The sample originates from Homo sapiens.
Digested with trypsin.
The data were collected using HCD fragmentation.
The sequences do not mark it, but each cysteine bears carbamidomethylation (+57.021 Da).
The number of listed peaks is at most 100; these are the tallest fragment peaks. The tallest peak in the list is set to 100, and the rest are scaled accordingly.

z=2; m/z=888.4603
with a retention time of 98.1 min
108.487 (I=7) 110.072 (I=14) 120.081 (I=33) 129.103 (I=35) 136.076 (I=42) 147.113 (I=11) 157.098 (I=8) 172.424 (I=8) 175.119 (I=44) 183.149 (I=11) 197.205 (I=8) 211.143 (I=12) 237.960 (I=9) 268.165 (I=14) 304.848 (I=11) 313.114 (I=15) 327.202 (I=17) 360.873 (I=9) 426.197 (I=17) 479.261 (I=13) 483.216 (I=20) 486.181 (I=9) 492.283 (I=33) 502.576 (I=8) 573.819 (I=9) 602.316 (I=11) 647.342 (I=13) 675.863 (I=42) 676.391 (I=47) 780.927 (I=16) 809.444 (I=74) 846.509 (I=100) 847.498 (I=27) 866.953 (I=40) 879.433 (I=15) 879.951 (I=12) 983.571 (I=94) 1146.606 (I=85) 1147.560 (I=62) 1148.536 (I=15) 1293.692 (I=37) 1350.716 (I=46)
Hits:
- (carb)-DGPLGFYHGLSSTLLR	99%
Mass error: +3.3 ppm
Precursor neutral mass: 1774.906 Da
Order taken from the database: G9-L10, S11-L15
Fragment matches:
m/z 175.119: y1
m/z 676.391: y6
m/z 846.509: y8
m/z 983.571: y9
m/z 492.283: y9^2
m/z 1146.606: y10
m/z 573.819: y10^2
m/z 1293.692: y11
m/z 647.342: y11^2
m/z 1350.716: y12
m/z 675.863: y12^2
m/z 780.927: y14^2
m/z 809.444: y15^2
m/z 313.114: b3
m/z 426.197: b4
m/z 483.216: b5
m/z 879.951: precursor-17^2
m/z 183.149: PL-28 internal
m/z 211.143: PL internal
m/z 268.165: GPL internal
m/z 110.072: imm H
m/z 120.081: imm F
m/z 136.076: imm Y